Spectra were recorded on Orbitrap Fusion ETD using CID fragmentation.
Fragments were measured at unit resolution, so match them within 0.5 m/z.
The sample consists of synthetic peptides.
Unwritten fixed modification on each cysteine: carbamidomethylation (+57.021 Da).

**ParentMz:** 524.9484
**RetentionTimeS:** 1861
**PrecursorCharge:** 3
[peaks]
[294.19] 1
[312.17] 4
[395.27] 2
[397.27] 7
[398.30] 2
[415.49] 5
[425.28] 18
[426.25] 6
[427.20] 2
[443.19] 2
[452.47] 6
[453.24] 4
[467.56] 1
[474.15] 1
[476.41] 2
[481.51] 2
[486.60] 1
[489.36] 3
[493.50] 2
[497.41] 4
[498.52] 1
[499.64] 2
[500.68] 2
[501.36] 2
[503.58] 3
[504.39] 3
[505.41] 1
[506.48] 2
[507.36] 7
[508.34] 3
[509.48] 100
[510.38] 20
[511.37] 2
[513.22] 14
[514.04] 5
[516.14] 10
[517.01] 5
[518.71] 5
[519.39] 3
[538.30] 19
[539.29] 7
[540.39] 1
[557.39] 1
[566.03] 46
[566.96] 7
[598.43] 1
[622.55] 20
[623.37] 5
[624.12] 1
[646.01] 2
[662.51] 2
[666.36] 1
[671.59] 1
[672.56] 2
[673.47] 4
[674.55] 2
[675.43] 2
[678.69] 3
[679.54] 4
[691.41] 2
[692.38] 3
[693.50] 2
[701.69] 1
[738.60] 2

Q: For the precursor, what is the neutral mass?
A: 1571.823 Da, the result of (m/z minus 1.00728) times 3.

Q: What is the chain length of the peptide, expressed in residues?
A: It contains 14 residues.

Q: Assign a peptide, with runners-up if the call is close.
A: ESILINNGSRWAGR - 0.99

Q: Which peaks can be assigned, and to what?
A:
m/z 489.36: y4
m/z 509.48: y9^2
m/z 566.03: y10^2
m/z 622.55: y11^2
m/z 312.17: b3-H2O
m/z 425.28: b4-H2O
m/z 538.30: b5-H2O
m/z 426.25: b4-H2O iso1
m/z 539.29: b5-H2O iso1